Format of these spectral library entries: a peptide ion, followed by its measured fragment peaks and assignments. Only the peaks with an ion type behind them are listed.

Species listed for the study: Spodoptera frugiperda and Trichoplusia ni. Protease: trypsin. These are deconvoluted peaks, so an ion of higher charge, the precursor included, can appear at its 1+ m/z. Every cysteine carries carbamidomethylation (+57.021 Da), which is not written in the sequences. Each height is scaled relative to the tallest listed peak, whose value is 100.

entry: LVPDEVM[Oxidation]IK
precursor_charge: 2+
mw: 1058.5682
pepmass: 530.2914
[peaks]
847.424[100] y(7)+
829.417[3] y(7)-H2O+
783.424[41] y(7)-CH4SO+
750.377[32] y(6)+
701.321[4] int. PDEVM[Oxidation]I
686.371[8] y(6)-CH4SO+
635.343[12] y(5)+
588.232[7] int. PDEVM[Oxidation]
506.303[3] y(4)+
491.181[2] int. DEVM[Oxidation]
441.199[3] int. VPDE
407.233[5] y(3)+
343.234[2] y(3)-CH4SO+
342.131[3] int. PDE
260.196[2] y(2)+
213.160[14] b(2)+
213.087[5] int. PD
197.129[6] int. VP
185.165[45] a(2)+
185.092[4] int. PD-CO
169.134[13] int. VP-CO
147.113[4] y(1)+
130.086[1] y(1)-NH3+
129.103[4] y(1)-H2O+
Chance of being right: 99%

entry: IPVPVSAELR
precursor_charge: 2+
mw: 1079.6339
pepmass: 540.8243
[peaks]
967.560[7] y(9)+
870.507[13] y(8)+
771.437[100] y(7)+
575.317[9] y(5)+
435.756[2] y(8)++
310.213[3] b(3)+
288.203[4] y(2)+
211.144[15] b(2)+
197.129[9] int. PV
183.149[5] a(2)+
175.118[2] y(1)+
169.134[10] int. PV-CO
Chance of being right: 99%

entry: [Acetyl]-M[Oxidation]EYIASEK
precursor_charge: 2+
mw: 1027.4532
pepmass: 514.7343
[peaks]
839.414[100] y(7)+
821.407[14] y(7)-H2O+
710.372[27] y(6)+
547.312[31] y(5)+
434.226[36] y(4)+
418.163[5] b(3)-CH4SO+
406.195[3] int. EYI
363.187[23] y(3)+
319.097[14] b(2)+
293.113[9] int. EY
276.157[9] y(2)+
272.159[4] int. IAS
258.145[15] y(2)-H2O+
255.097[4] b(2)-CH4SO+
190.053[89] b(1)+
162.058[11] a(1)+
159.076[16] int. AS
147.113[23] y(1)+
141.066[5] int. AS-H2O
136.076[16] immonium Y
130.086[5] y(1)-NH3+
129.102[12] y(1)-H2O+
Chance of being right: 99%

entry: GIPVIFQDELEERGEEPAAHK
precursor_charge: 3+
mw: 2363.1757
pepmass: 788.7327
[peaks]
2194.081[47] y(19)+
2097.028[27] y(18)+
2079.997[3] y(18)-NH3+
1997.959[100] y(17)+
1979.944[18] y(17)-H2O+
1884.876[85] y(16)+
1737.800[29] y(15)+
1720.783[13] y(15)-NH3+
1609.745[17] y(14)+
1494.719[13] y(13)+
1476.707[3] y(13)-H2O+
1365.672[5] y(12)+
1252.589[4] y(11)+
1123.548[6] y(10)+
1088.528[3] y(19)-H2O++
994.499[3] y(9)+
933.933[11] y(16)-H2O++
860.402[3] y(15)-H2O++
838.404[2] y(8)+
523.300[13] y(5)+
457.281[2] int. PVIF
367.234[4] b(4)+
355.209[4] y(3)+
310.213[12] int. IPV
284.172[13] y(2)+
268.166[3] b(3)+
266.162[6] y(2)-H2O+
209.104[2] int. AH
197.129[37] int. PV
169.134[36] int. PV-CO
143.118[13] a(2)+
Chance of being right: 99%